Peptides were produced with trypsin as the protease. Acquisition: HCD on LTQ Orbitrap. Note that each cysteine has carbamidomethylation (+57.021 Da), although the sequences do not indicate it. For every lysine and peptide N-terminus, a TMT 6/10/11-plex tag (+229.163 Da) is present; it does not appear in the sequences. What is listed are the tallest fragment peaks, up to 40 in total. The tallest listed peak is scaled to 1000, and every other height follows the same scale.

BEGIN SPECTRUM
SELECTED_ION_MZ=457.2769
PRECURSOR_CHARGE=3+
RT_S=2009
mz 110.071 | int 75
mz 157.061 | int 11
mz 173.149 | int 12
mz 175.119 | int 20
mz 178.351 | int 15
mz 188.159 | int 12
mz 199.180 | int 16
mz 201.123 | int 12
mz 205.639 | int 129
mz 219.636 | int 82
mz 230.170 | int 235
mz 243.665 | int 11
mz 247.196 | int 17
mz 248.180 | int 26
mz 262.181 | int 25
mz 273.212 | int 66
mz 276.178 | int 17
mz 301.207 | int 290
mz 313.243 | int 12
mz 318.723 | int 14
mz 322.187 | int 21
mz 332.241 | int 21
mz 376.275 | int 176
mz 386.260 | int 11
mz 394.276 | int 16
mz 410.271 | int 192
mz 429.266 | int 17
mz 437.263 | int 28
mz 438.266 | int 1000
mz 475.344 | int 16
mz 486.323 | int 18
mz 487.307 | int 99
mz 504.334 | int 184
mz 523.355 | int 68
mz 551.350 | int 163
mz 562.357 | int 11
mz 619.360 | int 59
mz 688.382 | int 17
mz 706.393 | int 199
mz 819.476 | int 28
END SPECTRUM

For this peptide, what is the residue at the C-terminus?
Lysine (K).

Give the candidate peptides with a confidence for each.
AHIISDQK - secure, 99%

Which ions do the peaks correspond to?
376.275 -> y1, 504.334 -> y2, 619.360 -> y3, 706.393 -> y4, 819.476 -> y5, 301.207 -> b1, 438.266 -> b2, 219.636 -> b2 2+, 551.350 -> b3, 276.178 -> b3 2+, 486.323 -> y2-H2O, 487.307 -> y2-NH3, 688.382 -> y4-H2O, 273.212 -> a1, 410.271 -> a2, 523.355 -> a3, 201.123 -> int IS, 110.071 -> immonium H, 230.170 -> whole tag